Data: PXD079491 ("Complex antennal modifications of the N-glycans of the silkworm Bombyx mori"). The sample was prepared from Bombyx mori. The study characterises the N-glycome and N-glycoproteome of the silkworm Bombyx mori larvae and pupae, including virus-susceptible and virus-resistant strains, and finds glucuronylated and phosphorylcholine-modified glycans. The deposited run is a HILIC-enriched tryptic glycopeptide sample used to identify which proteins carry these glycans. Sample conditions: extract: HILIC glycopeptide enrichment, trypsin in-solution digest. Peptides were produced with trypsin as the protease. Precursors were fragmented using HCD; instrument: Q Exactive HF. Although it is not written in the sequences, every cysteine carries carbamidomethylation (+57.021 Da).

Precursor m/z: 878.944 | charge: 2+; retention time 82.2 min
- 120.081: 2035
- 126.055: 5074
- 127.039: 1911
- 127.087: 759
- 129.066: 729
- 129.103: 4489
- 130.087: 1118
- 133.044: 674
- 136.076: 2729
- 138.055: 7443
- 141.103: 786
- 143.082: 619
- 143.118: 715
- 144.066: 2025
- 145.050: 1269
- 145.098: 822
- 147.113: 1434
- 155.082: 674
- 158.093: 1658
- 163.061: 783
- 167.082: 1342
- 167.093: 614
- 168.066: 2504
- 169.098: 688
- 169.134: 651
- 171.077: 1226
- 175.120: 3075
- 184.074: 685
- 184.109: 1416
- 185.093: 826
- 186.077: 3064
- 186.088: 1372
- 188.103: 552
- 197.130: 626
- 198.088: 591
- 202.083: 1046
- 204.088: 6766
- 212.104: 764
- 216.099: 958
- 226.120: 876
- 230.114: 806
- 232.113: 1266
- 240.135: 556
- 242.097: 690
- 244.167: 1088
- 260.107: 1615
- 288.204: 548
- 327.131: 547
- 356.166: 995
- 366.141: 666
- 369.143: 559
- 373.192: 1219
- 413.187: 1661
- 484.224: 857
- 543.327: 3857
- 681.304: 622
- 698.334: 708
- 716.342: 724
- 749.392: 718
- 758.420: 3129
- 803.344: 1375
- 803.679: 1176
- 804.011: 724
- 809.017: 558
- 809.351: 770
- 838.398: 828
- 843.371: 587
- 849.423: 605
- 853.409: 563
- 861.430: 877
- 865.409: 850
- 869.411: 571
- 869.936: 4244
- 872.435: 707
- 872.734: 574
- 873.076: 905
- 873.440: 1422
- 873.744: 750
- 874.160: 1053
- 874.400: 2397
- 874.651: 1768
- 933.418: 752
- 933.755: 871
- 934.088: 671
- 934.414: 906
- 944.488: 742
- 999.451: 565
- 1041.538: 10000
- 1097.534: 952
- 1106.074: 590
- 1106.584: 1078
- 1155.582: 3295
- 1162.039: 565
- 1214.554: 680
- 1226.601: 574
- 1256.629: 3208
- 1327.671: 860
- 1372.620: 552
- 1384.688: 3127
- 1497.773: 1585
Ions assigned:
175.120 y1
288.204 y2
543.327 y5
758.420 y7
873.440 y8
944.488 y9
1041.538 y10
1155.582 y11
1256.629 y12
1327.671 y13
1384.688 y14
1497.773 y15
749.392 y15^2
260.107 b2
373.192 b3
716.342 b7
1214.554 b12
158.093 y1-17
242.097 b2-18
356.166 b3-17
413.187 b4-17
484.224 b5-17
698.334 b7-18
232.113 a2
869.936 precursor-18^2
212.104 internal GAT-18
230.114 internal GAT
Best match: QMLGATNPADSQPGTIR
Probability correct: 99%
Modified residues: none
Chemical formula: C72H121N23O26S
Protein: Nucleoside diphosphate kinase (100101186, Q1HPI5)
Protein positions: 91-107
Organism: Bombyx mori
Observed mass: 1755.873 Da
Order taken from the database: Q1-M2, S11-Q12, P13-T15